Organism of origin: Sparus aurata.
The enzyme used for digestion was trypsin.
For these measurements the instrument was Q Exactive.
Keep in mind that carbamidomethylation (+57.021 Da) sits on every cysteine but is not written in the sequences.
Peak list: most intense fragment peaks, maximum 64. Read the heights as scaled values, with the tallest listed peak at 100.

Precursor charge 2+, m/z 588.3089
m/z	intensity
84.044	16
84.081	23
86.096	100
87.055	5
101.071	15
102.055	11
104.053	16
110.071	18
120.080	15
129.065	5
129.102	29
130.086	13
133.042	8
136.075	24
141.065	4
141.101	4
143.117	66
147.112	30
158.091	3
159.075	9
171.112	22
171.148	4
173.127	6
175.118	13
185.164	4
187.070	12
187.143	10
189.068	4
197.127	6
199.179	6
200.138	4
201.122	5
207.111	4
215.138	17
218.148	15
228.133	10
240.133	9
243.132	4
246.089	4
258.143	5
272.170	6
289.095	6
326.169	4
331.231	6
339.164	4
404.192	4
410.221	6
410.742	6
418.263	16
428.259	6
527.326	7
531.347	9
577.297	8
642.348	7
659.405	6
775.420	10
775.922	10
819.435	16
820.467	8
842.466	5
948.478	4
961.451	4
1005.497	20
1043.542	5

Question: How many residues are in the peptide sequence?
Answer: 11 residues.

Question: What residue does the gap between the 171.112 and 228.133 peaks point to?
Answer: It works out to 57.021, which fits glycine (G) (residue mass 57.021).

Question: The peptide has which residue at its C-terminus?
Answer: That is lysine (K).

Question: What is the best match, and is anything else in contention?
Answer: GLGECQLSLAK
Match confidence: 99%
Other candidates: none found

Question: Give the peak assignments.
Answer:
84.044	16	immonium E-H2O
84.081	23	immonium K-NH3
86.096	100	immonium L/I
87.055	5	unassigned
101.071	15	immonium Q
102.055	11	immonium E
104.053	16	unassigned
110.071	18	unassigned
120.080	15	unassigned
129.065	5	unassigned
129.102	29	y1-H2O
130.086	13	y1-NH3
133.042	8	immonium C(cam)
136.075	24	unassigned
141.065	4	unassigned
141.101	4	unassigned
143.117	66	a2
147.112	30	y1
158.091	3	unassigned
159.075	9	internal-GE-CO
171.112	22	b2
171.148	4	unassigned
173.127	6	unassigned
175.118	13	unassigned
185.164	4	unassigned
187.070	12	internal-GE
187.143	10	unassigned
189.068	4	unassigned
197.127	6	unassigned
199.179	6	unassigned
200.138	4	a3
201.122	5	y2-NH3
207.111	4	unassigned
215.138	17	unassigned
218.148	15	y2
228.133	10	b3
240.133	9	unassigned
243.132	4	unassigned
246.089	4	unassigned
258.143	5	unassigned
272.170	6	unassigned
289.095	6	internal-CQ
326.169	4	unassigned
331.231	6	y3
339.164	4	b4-H2O
404.192	4	unassigned
410.221	6	y7^2
410.742	6	unassigned
418.263	16	y4
428.259	6	unassigned
527.326	7	unassigned
531.347	9	y5
577.297	8	unassigned
642.348	7	unassigned
659.405	6	y6
775.420	10	unassigned
775.922	10	unassigned
819.435	16	y7
820.467	8	unassigned
842.466	5	unassigned
948.478	4	y8
961.451	4	unassigned
1005.497	20	y9
1043.542	5	unassigned

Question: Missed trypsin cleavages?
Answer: No, none.

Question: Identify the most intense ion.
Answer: m/z 86.096 is labelled immonium L/I, which refers to the immonium ion of leucine or isoleucine.

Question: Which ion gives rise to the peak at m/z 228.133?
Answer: m/z 228.133 represents b3, namely the first 3 residues (GLG), charge 1+.